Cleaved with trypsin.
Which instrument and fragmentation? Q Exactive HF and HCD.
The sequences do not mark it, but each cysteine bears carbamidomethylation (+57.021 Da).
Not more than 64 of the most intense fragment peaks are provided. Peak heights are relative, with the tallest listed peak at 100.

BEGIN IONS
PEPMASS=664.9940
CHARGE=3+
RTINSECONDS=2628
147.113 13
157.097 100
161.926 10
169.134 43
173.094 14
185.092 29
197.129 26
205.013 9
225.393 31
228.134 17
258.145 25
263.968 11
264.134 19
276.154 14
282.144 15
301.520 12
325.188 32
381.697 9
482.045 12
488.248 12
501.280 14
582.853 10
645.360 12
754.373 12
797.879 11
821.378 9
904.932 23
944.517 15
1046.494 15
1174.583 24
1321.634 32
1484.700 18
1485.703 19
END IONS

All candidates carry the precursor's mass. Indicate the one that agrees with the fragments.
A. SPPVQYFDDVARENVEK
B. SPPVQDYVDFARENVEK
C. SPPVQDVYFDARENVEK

A = SPPVQYFDDVARENVEK. b and y ions matched in the spectrum: 9 for A, 6 for B and 6 for C.

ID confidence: 99%
Peak assignments: y1 at 147.113 | a2 at 157.097 | int PV-CO at 169.134 | b2 at 185.092 | int PV at 197.129 | int VQ at 228.134 | y2-H2O at 258.145 | b3-H2O at 264.134 | y2 at 276.154 | b3 at 282.144 | int PVQ at 325.188 | int PVQY at 488.248 | y13-H2O^2+ at 797.879 | y15^2+ at 904.932 | y8 at 944.517 | y10 at 1174.583 | y11 at 1321.634 | y12 at 1484.700 | y12 isotope at 1485.703